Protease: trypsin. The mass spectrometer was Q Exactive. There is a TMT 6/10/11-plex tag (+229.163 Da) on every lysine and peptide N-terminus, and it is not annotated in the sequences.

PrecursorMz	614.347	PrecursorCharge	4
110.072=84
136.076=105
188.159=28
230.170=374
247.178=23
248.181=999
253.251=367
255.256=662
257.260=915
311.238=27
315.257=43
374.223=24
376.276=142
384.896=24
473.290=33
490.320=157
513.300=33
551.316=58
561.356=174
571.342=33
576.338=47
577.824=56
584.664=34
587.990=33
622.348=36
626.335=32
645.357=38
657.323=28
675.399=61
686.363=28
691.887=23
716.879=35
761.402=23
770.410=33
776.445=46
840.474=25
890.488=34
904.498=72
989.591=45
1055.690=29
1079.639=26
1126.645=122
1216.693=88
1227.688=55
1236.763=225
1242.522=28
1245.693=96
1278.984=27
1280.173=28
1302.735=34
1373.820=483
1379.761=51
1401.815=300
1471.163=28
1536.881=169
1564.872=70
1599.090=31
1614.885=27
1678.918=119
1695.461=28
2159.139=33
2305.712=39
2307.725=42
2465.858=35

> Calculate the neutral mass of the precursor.
2453.359 Da, i.e. (m/z − 1.00728) × 4.

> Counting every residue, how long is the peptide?
16 residues in total.

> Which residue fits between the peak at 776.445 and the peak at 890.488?
The two peaks differ by 114.043; this matches asparagine (N), residue mass 114.043.

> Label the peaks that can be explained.
immonium H = 110.072, immonium Y = 136.076, cleaved tag = 230.170, y1 = 376.276, y2-NH3 = 473.290, y2 = 490.320, y3 = 561.356, b7 2+ = 576.338, y4 = 675.399, y5 = 776.445, y6 = 890.488, b9 = 1401.815, b10 = 1564.872, b11 = 1678.918

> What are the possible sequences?
- TKGSMSTIHYNTNANK (confidence 90%)

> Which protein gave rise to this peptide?
p54 protein (p54, O49927, Pisum sativum), residues 332 to 347.